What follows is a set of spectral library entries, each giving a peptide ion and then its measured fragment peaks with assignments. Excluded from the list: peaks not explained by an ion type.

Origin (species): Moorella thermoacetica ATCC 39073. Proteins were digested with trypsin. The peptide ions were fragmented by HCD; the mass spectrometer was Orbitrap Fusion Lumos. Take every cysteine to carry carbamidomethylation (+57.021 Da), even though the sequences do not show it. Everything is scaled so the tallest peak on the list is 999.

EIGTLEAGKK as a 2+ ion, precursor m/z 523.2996
	129.066[108] "internal AG"
	129.103[651] "y1-H2O"
	130.086[323] "y1-NH3"
	131.081[134] "internal GT-CO"
	147.113[600] "y1"
	159.076[73] "internal GT"
	171.113[77] "internal IG"
	186.124[176] "internal GK"
	215.139[999] "a2"
	225.122[168] "b2-H2O"
	243.135[142] "b2"
	257.162[75] "internal AGK"
	275.208[80] "y2"
	332.229[154] "y3"
	383.194[171] "b4-H2O"
	393.235[73] "y8-H2O++"
	402.236[104] "y8++"
	403.269[236] "y4"
	458.773[67] "y9++"
	532.310[291] "y5"
	645.396[322] "y6"
	746.441[83] "y7"
	785.455[95] "y8-H2O"
	803.464[857] "y8"
Certainty: 99%

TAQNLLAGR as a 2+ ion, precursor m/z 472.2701
	145.097[672] "a2"
	155.081[149] "b2-H2O"
	158.093[167] "y1-NH3"
	173.092[378] "b2"
	175.119[999] "y1"
	232.140[203] "y2"
	303.178[519] "y3"
	416.262[711] "y4"
	529.346[457] "y5"
	643.389[930] "y6"
	754.427[370] "y7-NH3"
	771.447[703] "y7"
Certainty: 95%

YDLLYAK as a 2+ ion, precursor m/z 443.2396
	129.103[151] "y1-H2O"
	130.087[93] "y1-NH3"
	136.076[999] "immonium Y"
	147.113[171] "y1"
	200.140[174] "y2-H2O"
	201.124[76] "y2-NH3"
	218.150[174] "y2"
	251.103[143] "a2"
	279.098[109] "b2"
	342.202[125] "internal DLL"
	381.214[246] "y3"
	390.242[45] "internal LLY"
	494.297[144] "y4"
	607.383[224] "y5"
	722.408[289] "y6"
Certainty: 99%

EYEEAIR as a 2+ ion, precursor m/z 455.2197
	136.076[692] "immonium Y"
	158.092[126] "y1-NH3"
	175.119[999] "y1"
	265.119[448] "a2"
	271.177[126] "y2-NH3"
	275.103[197] "b2-H2O"
	288.203[258] "y2"
	293.114[98] "b2"
	359.240[651] "y3"
	470.273[158] "y4-H2O"
	488.283[675] "y4"
	599.315[343] "y5-H2O"
	617.326[787] "y5"
Certainty: 99%